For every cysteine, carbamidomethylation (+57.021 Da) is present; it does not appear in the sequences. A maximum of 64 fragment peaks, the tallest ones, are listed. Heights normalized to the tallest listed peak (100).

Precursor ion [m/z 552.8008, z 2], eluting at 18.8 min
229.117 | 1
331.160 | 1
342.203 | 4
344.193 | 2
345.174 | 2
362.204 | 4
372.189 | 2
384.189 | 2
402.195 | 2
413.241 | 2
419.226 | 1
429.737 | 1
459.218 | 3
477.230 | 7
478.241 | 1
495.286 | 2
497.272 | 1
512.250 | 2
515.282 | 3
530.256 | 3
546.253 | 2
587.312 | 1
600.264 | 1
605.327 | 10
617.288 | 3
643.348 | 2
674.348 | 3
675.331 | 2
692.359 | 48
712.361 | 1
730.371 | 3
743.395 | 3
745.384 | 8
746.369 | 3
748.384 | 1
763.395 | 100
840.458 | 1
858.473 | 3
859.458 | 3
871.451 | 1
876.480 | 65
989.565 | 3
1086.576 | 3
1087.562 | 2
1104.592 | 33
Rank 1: DIIASKDQSK (0.99)
Modifications: none
Molecular formula: C46H81N13O18
Calculated monoisotopic mass: 1103.5823 Da
Precursor error: +4.3 ppm
Bonds covered: 8 of 9
Observed mass: 1103.587 Da
Order taken from the database: S9-K10
Fragment ions:
ion	m/z
y3	362.204
y4	477.230
y5	605.327
y6	692.359
y7	763.395
y8	876.480
y9	989.565
y9^2	495.286
b2	229.117
b3	342.203
b4	413.241
b7	743.395
b8	871.451
y3-H2O	344.193
y3-NH3	345.174
y4-H2O	459.218
y5-H2O	587.312
y6-H2O	674.348
y6-NH3	675.331
y7-H2O	745.384
y7-NH3	746.369
y8-H2O	858.473
y8-NH3	859.458
y8-H2O^2	429.737
parent	1104.592
int. SKD	331.160
int. KDQ	372.189

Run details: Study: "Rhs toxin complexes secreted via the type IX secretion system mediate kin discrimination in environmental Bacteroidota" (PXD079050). Sample: Chryseobacterium nematophagum. Proteins were cut into peptides with trypsin. Measurements were performed with timsTOF HT as the instrument.